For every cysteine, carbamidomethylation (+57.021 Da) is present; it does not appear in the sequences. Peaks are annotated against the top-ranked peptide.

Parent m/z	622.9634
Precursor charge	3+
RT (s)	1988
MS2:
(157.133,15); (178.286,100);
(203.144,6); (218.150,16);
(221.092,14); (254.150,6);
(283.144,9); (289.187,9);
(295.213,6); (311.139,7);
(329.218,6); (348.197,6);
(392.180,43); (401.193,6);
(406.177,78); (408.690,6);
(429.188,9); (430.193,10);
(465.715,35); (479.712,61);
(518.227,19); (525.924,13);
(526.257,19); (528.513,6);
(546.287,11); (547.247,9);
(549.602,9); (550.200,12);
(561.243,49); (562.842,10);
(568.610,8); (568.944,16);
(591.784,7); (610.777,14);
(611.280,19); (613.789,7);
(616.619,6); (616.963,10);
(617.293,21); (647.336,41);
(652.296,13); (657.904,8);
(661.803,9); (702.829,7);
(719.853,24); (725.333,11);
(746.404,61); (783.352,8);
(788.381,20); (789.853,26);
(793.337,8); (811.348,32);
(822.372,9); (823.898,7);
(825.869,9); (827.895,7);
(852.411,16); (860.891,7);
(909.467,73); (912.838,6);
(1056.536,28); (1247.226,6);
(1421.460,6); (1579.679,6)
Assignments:
- 218.150: y2
- 221.092: b2
- 283.144: FY-CO internal
- 289.187: y3
- 311.139: FY internal
- 401.193: a4
- 406.177: b8(2+)
- 429.188: b4
- 430.193: TQEA internal
- 479.712: b9(2+)
- 525.924: y14(3+)
- 526.257: y14(3+)+i
- 546.287: y5
- 549.602: y15(3+)
- 561.243: b10(2+)
- 568.610: y16(3+)
- 568.944: y16(3+)+i
- 610.777: b11(2+)
- 611.280: b11(2+)+i
- 616.963: precursor-H2O(3+)
- 617.293: precursor-NH3(3+)
- 647.336: y6
- 652.296: b12-H2O(2+)
- 719.853: y13(2+)
- 725.333: b13(2+)
- 746.404: y7
- 783.352: a8
- 788.381: y14(2+)
- 789.853: b14(2+)
- 793.337: b8-H2O
- 811.348: b8
- 823.898: y15(2+)
- 852.411: y16(2+)
- 860.891: b16(2+)
- 909.467: y8
- 1056.536: y9
Shortlist:
- YGAHGTSHFYVTQEAAK [high, 99%]
Calculated monoisotopic mass: 1865.8697 Da
Mass error: -0.7 ppm
Explained intensity: 67%
Bonds covered: 13 of 16
Source protein: Acetate kinase (ackA, P0A6A5)
Residues: 179-195
Taxon: Escherichia coli
Order not fixed by the main ion series: G5-H8

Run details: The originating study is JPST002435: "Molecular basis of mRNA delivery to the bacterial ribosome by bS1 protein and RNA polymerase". The sample under study is from Escherichia coli. The sample: fraction: peptide SEC fraction 11. Proteolytic enzyme: trypsin. Mass spectrometer used: Orbitrap Fusion Lumos.